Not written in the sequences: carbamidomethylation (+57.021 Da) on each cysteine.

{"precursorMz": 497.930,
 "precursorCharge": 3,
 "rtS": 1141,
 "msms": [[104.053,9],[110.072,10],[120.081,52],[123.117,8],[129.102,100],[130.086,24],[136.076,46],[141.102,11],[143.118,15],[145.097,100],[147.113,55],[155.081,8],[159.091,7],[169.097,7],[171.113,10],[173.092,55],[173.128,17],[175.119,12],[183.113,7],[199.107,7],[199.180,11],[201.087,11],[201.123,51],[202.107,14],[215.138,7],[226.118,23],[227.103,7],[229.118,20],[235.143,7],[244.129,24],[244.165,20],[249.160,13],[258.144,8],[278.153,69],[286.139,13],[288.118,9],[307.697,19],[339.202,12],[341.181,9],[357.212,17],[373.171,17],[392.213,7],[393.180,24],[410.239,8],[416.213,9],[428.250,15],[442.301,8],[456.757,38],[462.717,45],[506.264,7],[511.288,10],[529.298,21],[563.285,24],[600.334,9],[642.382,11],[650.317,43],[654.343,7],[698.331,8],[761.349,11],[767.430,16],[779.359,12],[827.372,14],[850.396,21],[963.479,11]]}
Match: TADKLIAESGLDMK (0.99)
Mods: none
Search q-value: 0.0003
Observed mass: 1490.768 Da
Stretches of unproven order: T1-A2
Ion assignments: imm(M) = 104.053 | y1-18 = 129.102 | y1-17 = 130.086 | int(GL-28) = 143.118 | a2 = 145.097 | y1 = 147.113 | b2-18 = 155.081 | int(GL) = 171.113 | b2 = 173.092 | int(AE) = 201.087 | int(LD-28) = 201.123 | int(LD) = 229.118 | int(DK) = 244.129 | int(SGL) = 258.144 | y2 = 278.153 | int(GLD) = 286.139 | b3 = 288.118 | b7^2 = 357.212 | int(SGLD) = 373.171 | y3 = 393.180 | b4 = 416.213 | int(ADKL) = 428.250 | y4 = 506.264 | b5-18 = 511.288 | b5 = 529.298 | y5 = 563.285 | b6 = 642.382 | y6 = 650.317 | y7-18 = 761.349 | y7 = 779.359 | y8 = 850.396 | y9 = 963.479

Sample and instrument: Enzyme used for proteolysis: trypsin. Recorded with HCD fragmentation (instrument: Q Exactive).